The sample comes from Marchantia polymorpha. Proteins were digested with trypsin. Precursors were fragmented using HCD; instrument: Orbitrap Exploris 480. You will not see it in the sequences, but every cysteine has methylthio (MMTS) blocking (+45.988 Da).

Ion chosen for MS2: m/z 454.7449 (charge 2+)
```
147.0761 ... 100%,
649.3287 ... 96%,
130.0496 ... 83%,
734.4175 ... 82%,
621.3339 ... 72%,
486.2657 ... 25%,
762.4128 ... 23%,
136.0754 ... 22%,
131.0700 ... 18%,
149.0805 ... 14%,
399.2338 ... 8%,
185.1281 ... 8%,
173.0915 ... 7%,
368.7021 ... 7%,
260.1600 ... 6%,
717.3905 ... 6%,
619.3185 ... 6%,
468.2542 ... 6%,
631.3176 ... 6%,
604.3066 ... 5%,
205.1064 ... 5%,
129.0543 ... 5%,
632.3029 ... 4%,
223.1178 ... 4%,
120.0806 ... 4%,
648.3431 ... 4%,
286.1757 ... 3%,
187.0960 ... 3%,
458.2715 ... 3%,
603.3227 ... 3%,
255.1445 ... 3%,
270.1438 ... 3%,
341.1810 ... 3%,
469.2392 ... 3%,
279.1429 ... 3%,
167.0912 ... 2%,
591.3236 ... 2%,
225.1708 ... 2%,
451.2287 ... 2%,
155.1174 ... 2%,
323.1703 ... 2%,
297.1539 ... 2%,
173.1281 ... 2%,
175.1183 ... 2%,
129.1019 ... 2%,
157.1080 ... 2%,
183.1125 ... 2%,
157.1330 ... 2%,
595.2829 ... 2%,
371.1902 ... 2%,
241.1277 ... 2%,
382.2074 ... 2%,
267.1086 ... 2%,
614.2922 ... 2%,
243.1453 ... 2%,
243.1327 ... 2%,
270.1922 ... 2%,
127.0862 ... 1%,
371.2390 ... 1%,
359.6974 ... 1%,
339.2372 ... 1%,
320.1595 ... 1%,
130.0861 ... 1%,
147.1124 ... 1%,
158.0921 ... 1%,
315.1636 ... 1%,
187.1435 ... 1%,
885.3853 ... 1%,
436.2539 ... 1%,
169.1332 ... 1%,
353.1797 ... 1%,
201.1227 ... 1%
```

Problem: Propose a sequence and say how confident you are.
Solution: RLESYIQ
Conf.: very strong, 98%

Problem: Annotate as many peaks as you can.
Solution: 130.0496 y1-NH3; 136.0754 imm. Y; 147.0761 y1; 243.1327 y2-NH3; 260.1600 y2; 270.1922 b2; 371.2390 a3; 382.2074 b3-NH3; 399.2338 b3; 458.2715 a4; 468.2542 b4-H2O; 469.2392 b4-NH3; 486.2657 b4; 621.3339 a5; 631.3176 b5-H2O; 632.3029 b5-NH3; 649.3287 b5; 734.4175 a6; 762.4128 b6